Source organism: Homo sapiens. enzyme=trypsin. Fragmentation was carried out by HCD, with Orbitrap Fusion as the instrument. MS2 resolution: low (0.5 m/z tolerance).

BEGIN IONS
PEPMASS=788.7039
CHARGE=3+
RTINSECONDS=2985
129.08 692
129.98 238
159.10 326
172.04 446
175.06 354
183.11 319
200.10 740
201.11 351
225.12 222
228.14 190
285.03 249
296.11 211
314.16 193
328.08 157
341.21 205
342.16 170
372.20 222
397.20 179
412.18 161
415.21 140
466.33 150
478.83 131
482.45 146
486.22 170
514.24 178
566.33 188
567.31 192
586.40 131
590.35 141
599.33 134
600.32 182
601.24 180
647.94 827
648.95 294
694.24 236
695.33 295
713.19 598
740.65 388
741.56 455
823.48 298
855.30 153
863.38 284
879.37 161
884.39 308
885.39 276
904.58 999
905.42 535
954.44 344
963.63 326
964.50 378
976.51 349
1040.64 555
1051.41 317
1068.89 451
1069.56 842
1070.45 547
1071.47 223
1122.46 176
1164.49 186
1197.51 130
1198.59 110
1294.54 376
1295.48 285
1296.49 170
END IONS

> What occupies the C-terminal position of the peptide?
Arginine, R.

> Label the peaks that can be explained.
- 159.10: W immonium
- 172.04: b2
- 175.06: y1
- 285.03: b3
- 372.20: b4
- 412.18: b5-17 or y6^2
- 566.33: y4
- 599.33: y9^2
- 600.32: b16^3
- 647.94: y10^2
- 694.24: y17^3
- 695.33: y5
- 740.65: y11^2
- 823.48: y6
- 884.39: b9
- 904.58: y14^2
- 954.44: y7
- 1040.64: y17^2
- 1069.56: y8
- 1197.51: y9
- 1198.59: y9 13C
- 1294.54: y10

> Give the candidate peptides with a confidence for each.
GNLSGKPDDWPQDMKEYVER 0.99